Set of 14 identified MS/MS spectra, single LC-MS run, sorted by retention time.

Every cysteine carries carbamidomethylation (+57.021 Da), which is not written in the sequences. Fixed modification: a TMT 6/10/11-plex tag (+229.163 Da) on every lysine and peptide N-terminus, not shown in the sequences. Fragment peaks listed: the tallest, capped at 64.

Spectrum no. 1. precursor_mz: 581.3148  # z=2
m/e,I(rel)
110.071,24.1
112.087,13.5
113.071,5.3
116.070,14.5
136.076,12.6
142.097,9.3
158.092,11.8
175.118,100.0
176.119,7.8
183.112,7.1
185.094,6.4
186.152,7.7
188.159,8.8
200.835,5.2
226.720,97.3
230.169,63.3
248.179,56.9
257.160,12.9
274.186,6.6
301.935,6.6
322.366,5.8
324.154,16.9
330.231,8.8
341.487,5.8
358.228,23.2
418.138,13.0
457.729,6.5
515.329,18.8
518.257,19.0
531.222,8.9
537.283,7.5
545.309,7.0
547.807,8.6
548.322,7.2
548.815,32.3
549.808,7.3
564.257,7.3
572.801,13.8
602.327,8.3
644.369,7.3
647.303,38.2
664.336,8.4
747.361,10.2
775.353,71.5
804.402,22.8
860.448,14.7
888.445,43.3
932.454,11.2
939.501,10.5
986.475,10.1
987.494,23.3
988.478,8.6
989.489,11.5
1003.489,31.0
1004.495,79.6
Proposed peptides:
* QCEQLVR (0.99)
Labelled peaks: imm R-NH3 (112.087), y1-NH3 (158.092), y1 (175.118), y1 isotope (176.119), intact tag (230.169), y2-NH3 (257.160), y2 (274.186), a1 (330.231), b1 (358.228), int CEQ (418.138), y4 (515.329), b2 (518.257), int CEQL (531.222), precursor-NH3^2 (572.801), y5 (644.369), b3 (647.303), a4 (747.361), b4 (775.353), y6 (804.402), a5 (860.448), b5 (888.445)

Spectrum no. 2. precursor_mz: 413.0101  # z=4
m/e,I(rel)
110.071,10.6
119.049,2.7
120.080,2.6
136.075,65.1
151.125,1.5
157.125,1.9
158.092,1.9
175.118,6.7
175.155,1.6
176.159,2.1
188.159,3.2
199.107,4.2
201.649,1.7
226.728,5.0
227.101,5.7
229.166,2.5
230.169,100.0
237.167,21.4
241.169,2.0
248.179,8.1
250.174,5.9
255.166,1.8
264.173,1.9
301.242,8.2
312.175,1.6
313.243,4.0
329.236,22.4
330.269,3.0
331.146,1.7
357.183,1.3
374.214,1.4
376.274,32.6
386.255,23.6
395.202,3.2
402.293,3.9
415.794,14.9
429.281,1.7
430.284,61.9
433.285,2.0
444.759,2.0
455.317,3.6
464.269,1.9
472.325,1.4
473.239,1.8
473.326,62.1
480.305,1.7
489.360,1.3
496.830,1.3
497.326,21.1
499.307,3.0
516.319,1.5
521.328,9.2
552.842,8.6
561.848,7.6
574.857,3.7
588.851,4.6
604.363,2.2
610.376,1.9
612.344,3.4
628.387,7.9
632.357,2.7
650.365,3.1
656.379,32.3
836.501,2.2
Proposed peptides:
* VTPEYKPK (0.99)
Labelled peaks: imm Y (136.075), int TP (199.107), int PE (227.101), intact tag (230.169), y2^2 (237.167), a1 (301.242), b1 (329.236), y1 (376.274), a2 (402.293), y3^2 (415.794), b2 (430.284), y2-H2O (455.317), y2 (473.326), y4^2 (497.326), int YK (521.328), y5-H2O^2 (552.842), y5^2 (561.848), b6^2 (588.851), y6^2 (610.376), a4 (628.387), int EYK-H2O (632.357), int EYK (650.365), b4 (656.379)

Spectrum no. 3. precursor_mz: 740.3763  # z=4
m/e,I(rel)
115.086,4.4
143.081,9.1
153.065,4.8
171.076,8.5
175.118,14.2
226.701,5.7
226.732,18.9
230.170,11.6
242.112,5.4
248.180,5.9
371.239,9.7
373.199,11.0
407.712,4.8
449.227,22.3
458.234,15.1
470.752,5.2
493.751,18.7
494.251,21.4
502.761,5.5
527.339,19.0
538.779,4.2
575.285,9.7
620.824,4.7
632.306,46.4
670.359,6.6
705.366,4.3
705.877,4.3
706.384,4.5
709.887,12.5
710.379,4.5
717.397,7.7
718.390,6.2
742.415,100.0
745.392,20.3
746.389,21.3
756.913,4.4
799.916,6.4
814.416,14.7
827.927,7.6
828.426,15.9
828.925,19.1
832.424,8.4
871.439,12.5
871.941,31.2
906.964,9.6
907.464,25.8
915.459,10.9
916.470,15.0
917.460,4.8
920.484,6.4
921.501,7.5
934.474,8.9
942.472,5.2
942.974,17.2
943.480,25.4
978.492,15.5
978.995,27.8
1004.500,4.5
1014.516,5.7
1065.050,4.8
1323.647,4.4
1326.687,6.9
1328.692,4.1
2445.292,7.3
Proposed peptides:
* TEDGLSTAAAASGSTAVQSSPPTDRPVR (0.90)
Labelled peaks: y1 (175.118), intact tag (230.170), y3 (371.239), y4 (527.339), b3 (575.285), b4 (632.306), y13^2 (705.366), y13^2 isotope (705.877), y13^2 2nd isotope (706.384), a5 (717.397), a5 isotope (718.390), b5 (745.392), b6-H2O (814.416), y16^2 (827.927), b6 (832.424), y17^2 (871.439), y18^2 (906.964), b7-H2O (915.459), y8-NH3 (920.484), y8-NH3 isotope (921.501), y19^2 (942.472), b8 (1004.500)

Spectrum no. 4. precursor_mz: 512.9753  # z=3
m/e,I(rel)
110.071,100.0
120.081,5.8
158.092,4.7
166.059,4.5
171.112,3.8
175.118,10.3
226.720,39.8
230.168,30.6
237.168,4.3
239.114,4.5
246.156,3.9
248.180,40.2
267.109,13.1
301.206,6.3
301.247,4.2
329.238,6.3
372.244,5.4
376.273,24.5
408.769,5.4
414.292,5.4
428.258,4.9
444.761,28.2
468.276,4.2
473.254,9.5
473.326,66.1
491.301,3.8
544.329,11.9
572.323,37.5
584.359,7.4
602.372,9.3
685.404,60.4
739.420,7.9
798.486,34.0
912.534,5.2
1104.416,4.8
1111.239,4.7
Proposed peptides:
* ENVLIHEPK (0.99)
Labelled peaks: imm H (110.071), intact tag (230.168), y2^2 (237.168), int HE-CO (239.114), int HE (267.109), y1 (376.273), b6^2 (468.276), b2 (473.254), y2 (473.326), a3 (544.329), b3 (572.323), y3-H2O (584.359), y3 (602.372), b4 (685.404), y4 (739.420), b5 (798.486)

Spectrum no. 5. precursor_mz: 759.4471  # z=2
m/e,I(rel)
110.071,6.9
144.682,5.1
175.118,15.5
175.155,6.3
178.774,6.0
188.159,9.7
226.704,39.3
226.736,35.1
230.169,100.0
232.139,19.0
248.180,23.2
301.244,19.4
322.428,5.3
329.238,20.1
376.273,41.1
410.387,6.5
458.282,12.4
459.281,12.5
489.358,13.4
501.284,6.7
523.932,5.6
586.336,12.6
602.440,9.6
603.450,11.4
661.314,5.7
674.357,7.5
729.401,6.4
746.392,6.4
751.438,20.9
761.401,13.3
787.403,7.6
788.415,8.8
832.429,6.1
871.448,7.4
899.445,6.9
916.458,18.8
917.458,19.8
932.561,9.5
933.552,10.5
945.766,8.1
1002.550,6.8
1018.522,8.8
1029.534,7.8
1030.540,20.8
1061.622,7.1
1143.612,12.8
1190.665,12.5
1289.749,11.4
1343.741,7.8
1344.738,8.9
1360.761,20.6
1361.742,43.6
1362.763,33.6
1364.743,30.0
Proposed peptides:
* VEQSNELLK (0.99)
Labelled peaks: intact tag (230.169), a1 (301.244), b1 (329.238), y1 (376.273), b2 (458.282), y2 (489.358), b3 (586.336), y3 (602.440), b5 (787.403), b6 (916.458), b6 isotope (917.458), y6 (932.561), y6 isotope (933.552), b7 (1029.534)

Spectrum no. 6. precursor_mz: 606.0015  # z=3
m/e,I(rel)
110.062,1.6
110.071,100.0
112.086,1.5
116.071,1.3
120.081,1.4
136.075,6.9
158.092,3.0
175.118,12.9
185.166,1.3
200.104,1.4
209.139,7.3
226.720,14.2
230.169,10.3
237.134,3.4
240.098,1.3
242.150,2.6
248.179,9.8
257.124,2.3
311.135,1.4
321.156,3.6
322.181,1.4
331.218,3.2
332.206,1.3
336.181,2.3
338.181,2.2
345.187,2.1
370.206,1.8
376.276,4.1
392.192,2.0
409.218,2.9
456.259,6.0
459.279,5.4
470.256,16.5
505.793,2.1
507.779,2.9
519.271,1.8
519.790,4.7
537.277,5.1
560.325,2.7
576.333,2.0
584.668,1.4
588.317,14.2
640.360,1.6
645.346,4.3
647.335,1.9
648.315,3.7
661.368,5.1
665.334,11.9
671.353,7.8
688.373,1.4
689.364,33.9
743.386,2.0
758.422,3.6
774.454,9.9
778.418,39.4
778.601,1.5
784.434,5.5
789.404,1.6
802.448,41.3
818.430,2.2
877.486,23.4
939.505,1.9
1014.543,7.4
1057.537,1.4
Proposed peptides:
* TQETLHVLQQAYR (0.99)
Labelled peaks: imm H (110.071), imm R-NH3 (112.086), imm Y (136.075), y1-NH3 (158.092), y1 (175.118), int QA (200.104), int HV-CO (209.139), intact tag (230.169), int HV (237.134), int LQ (242.150), int QQ (257.124), y2-NH3 (321.156), b1 (331.218), y2 (338.181), int LQQ (370.206), y3-NH3 (392.192), y3 (409.218), b2 (459.279), b6^2 (470.256), y8^2 (507.779), y4-H2O (519.271), b7^2 (519.790), y4 (537.277), a3 (560.325), b8^2 (576.333), b3 (588.317), b9^2 (640.360), a4 (661.368), y5 (665.334), b4-H2O (671.353), b4 (689.364), y12^2 (743.386), a5 (774.454), y6 (778.418), b5-H2O (784.434), b5 (802.448), y7 (877.486), b6 (939.505), y8 (1014.543)

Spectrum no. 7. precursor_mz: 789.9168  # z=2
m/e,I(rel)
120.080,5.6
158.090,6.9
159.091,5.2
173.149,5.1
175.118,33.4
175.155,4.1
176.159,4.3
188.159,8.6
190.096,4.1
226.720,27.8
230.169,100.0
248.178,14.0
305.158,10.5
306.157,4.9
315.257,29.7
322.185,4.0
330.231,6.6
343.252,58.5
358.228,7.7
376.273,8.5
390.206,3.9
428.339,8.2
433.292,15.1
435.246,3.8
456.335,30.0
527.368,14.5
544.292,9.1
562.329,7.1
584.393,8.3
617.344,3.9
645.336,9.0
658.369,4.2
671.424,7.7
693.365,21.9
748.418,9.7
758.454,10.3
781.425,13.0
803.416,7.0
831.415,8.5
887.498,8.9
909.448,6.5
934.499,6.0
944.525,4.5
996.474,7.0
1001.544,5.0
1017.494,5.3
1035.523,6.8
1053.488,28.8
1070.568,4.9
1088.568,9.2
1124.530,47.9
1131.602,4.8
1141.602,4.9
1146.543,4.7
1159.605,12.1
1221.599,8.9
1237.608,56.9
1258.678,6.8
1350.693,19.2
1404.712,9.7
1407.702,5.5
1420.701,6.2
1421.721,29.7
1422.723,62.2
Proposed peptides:
* QGETWWEGK (0.90)
Labelled peaks: imm W (159.091), intact tag (230.169), a1 (330.231), b1 (358.228), y1 (376.273), y2 (433.292), b3 (544.292), y3 (562.329), a4 (617.344), b4 (645.336), y4 (748.418), a5 (803.416), b5 (831.415), y5 (934.499), b6 (1017.494), y6 (1035.523), b7 (1146.543), y8 (1221.599)
Probably co-isolated: LIAGSSEGGSAVFR [z=2] - y1 (175.118), y2 (322.185), b2 (456.335), b3 (527.368), b4 (584.393), b5 (671.424), y7 (693.365), b6 (758.454), b7 (887.498), y9 (909.448), b8 (944.525), y10 (996.474), b9 (1001.544), y11 (1053.488), b10 (1088.568), y12 (1124.530), b11 (1159.605), y13 (1237.608), b12 (1258.678)

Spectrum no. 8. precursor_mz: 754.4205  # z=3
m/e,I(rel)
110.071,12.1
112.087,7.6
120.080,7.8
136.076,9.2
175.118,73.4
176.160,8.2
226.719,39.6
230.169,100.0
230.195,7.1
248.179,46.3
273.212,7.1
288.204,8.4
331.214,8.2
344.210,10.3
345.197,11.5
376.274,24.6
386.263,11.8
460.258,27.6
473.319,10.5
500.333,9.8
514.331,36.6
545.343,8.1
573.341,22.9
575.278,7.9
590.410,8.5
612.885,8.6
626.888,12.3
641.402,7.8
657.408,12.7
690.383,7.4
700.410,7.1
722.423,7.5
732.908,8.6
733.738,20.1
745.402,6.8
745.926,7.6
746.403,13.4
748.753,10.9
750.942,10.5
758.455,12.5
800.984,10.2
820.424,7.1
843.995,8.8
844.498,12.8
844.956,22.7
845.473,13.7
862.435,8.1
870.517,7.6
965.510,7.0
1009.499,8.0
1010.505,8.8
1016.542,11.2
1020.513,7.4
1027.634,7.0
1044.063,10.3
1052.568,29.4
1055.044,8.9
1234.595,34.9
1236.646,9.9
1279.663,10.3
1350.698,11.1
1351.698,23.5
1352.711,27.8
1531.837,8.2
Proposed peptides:
* TELPKPQFTVSPSTDR (0.99)
Labelled peaks: imm R-NH3 (112.087), imm F (120.080), y1 (175.118), intact tag (230.169), b1 (331.214), b2 (460.258), b5^2 (514.331), a3 (545.343), b3 (573.341), y5 (575.278), b7^2 (626.888), b8^2 (700.410), precursor-NH3^3 (748.753), b9^2 (750.942), b11^2 (843.995), b11^2 isotope (844.498), y13^2 (844.956), y8 (862.435), y9 (1009.499), y9 isotope (1010.505), b5 (1027.634), b15^2 (1044.063), y11 (1234.595)

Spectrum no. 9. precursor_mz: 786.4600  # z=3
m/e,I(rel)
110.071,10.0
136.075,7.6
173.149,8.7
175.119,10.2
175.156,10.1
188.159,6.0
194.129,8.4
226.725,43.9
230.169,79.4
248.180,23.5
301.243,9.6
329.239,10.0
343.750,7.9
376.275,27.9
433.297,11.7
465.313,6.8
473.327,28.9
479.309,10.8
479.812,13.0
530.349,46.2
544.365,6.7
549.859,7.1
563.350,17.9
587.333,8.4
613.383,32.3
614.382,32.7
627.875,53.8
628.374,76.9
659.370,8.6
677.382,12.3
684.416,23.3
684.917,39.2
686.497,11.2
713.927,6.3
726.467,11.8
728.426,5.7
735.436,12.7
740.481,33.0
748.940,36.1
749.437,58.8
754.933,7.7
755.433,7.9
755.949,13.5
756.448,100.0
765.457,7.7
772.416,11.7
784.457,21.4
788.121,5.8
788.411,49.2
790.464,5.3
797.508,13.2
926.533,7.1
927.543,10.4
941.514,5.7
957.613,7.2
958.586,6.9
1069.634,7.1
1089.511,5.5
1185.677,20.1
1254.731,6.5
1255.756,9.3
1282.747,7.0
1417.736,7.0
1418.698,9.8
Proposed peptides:
* VKPSSPAELEALM[Oxidation]GPK (0.99)
Labelled peaks: intact tag (230.169), a1 (301.243), b1 (329.239), b2^2 (343.750), y1 (376.275), y2 (473.327), b5^2 (479.309), b5^2 isotope (479.812), y3 (530.349), b7^2 (563.350), y4-CH4SO (613.383), b8^2 (627.875), b8^2 isotope (628.374), y4-H2O (659.370), y4 (677.382), b9^2 (684.416), b2 (686.497), y5-CH4SO (726.467), b10^2 (748.940), b10^2 isotope (749.437), b11^2 (784.457), y5 (790.464), y6-CH4SO (797.508), b5 (957.613), b8 (1254.731)

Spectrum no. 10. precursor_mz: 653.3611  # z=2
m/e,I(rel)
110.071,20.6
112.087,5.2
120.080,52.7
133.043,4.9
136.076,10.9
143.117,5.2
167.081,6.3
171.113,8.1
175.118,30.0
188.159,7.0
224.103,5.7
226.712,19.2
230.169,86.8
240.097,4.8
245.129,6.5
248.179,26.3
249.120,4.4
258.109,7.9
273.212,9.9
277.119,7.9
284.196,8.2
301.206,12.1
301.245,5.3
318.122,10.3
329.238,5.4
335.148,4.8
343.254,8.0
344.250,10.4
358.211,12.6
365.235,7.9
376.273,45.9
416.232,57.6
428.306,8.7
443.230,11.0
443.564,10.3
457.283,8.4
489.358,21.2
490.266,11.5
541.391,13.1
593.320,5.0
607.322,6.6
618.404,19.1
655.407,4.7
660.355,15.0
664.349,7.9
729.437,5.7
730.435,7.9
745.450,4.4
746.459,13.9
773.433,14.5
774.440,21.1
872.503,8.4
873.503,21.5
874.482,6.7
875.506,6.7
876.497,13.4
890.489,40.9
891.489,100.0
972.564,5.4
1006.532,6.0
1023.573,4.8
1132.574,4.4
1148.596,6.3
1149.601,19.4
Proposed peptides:
* ADPFLVVCR (0.99)
Labelled peaks: imm R-NH3 (112.087), imm F (120.080), imm C(cam) (133.043), y1 (175.118), intact tag (230.169), a1 (273.212), b1 (301.206), y2-NH3 (318.122), y2 (335.148), int PFL (358.211), b2 (416.232), int PFLV (457.283), b4 (660.355), a5 (745.450), b5 (773.433), b6 (872.503), y7 (890.489)

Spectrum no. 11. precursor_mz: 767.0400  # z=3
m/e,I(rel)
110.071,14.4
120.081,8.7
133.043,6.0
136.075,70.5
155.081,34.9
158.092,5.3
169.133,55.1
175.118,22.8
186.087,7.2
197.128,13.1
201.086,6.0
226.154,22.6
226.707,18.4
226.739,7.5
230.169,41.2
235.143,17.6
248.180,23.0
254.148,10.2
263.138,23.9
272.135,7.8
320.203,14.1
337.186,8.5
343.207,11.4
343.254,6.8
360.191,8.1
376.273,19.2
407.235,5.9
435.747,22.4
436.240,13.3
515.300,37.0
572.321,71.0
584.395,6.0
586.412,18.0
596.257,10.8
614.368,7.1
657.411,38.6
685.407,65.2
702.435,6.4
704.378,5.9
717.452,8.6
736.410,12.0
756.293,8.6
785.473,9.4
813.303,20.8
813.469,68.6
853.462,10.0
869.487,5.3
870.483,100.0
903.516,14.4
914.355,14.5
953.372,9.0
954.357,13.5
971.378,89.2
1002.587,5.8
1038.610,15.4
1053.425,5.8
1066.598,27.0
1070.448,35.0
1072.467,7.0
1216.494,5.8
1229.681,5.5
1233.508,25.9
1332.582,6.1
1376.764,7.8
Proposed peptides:
* GLDGIQGPVYVGTGCCFNR (0.99)
Labelled peaks: imm F (120.081), imm C(cam) (133.043), imm Y (136.075), int GP (155.081), y1-NH3 (158.092), int PV-CO (169.133), y1 (175.118), int QG (186.087), int PV (197.128), intact tag (230.169), int VY-CO (235.143), int GPV (254.148), int VY (263.138), y2-NH3 (272.135), int PVY (360.191), b3 (515.300), b4 (572.321), y4 (596.257), a5 (657.411), b5 (685.407), y5 (756.293), a6 (785.473), y6 (813.303), b6 (813.469), b7-NH3 (853.462), b7 (870.483), y7 (914.355), y8-H2O (953.372), y8-NH3 (954.357), y8 (971.378), a9 (1038.610), y9-NH3 (1053.425), b9 (1066.598), y9 (1070.448), y10-NH3 (1216.494), b10 (1229.681), y10 (1233.508), y11 (1332.582)

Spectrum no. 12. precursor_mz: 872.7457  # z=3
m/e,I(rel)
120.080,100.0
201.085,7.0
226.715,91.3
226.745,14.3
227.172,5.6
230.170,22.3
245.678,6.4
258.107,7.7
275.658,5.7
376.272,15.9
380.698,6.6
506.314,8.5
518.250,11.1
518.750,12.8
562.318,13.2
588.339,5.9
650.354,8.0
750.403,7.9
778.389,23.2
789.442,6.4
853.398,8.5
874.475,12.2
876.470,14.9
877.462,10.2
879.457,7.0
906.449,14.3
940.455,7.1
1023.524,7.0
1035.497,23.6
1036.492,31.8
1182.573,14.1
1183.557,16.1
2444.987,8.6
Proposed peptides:
* FAGGSEQEFFAEFSNSM[Oxidation]EK (0.90)
Labelled peaks: imm F (120.080), intact tag (230.170), y1 (376.272), b4 (562.318), a6 (750.403), b6 (778.389), y6-CH4SO (876.470), y6-CH4SO isotope (877.462), b7 (906.449), y6 (940.455), y7-CH4SO (1023.524), b8 (1035.497), b9 (1182.573), b9 isotope (1183.557)

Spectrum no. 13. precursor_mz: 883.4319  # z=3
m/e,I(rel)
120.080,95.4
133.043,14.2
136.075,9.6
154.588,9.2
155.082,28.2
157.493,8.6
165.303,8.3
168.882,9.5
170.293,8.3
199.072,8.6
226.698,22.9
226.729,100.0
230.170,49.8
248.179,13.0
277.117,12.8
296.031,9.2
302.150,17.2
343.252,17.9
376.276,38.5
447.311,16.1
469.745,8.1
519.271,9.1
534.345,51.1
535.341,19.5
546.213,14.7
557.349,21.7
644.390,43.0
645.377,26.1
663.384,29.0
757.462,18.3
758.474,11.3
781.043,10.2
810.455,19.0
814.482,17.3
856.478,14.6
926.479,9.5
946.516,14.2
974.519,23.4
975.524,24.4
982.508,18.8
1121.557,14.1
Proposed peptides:
* IVDSIGCFPGFEDGDFESAK (0.99)
Labelled peaks: imm F (120.080), imm C(cam) (133.043), int PG (155.082), intact tag (230.170), int FE (277.117), int FPG (302.150), b1 (343.252), y1 (376.276), y2 (447.311), y3 (534.345), y3 isotope (535.341), int PGFED (546.213), b3 (557.349), b4 (644.390), y4-H2O (645.377), y4 (663.384), b5 (757.462), b5 isotope (758.474), y5 (810.455), b6 (814.482), a7 (946.516), b7 (974.519), b7 isotope (975.524), y7 (982.508), b8 (1121.557)

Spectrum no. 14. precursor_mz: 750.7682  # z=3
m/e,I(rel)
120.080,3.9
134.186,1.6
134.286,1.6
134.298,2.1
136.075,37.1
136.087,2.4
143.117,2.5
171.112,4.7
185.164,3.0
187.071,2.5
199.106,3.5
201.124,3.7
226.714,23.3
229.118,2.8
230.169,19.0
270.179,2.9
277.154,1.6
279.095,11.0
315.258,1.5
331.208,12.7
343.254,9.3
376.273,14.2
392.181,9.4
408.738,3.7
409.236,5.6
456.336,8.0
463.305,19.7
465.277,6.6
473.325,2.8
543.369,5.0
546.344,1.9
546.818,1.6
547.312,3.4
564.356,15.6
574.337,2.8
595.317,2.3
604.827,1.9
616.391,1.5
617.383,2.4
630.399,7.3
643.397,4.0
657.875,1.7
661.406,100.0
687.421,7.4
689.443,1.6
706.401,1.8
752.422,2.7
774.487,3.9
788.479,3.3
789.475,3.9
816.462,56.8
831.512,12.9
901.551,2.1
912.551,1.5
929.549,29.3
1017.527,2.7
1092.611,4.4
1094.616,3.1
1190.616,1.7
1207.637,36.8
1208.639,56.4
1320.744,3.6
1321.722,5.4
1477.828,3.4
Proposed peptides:
* LLSSGELYDIVGIPTSK (0.99)
Labelled peaks: imm Y (136.075), int GI-CO (143.117), int GI (171.112), int GE (187.071), int PT (199.106), int LS (201.124), int DI (229.118), intact tag (230.169), int IVG (270.179), int LY (277.154), int YD (279.095), a1 (315.258), y4^2 (331.208), b1 (343.254), y1 (376.273), int LYD (392.181), b2 (456.336), y2 (463.305), b3 (543.369), y3-H2O (546.344), y3 (564.356), b4 (630.399), y4-H2O (643.397), y4 (661.406), b5 (687.421), y5 (774.487), a6 (788.479), b6 (816.462), y6 (831.512), a7 (901.551), b7 (929.549), b8 (1092.611), b9 (1207.637)

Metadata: The sample was prepared from Arabidopsis thaliana. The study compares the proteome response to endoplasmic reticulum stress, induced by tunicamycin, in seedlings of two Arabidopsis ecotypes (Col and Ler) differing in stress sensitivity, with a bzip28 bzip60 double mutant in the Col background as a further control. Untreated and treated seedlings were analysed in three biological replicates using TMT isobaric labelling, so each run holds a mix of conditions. Sample details: material: whole seedlings. Proteolysis: trypsin. Peptides were fragmented with HCD and the spectra were recorded on Q Exactive.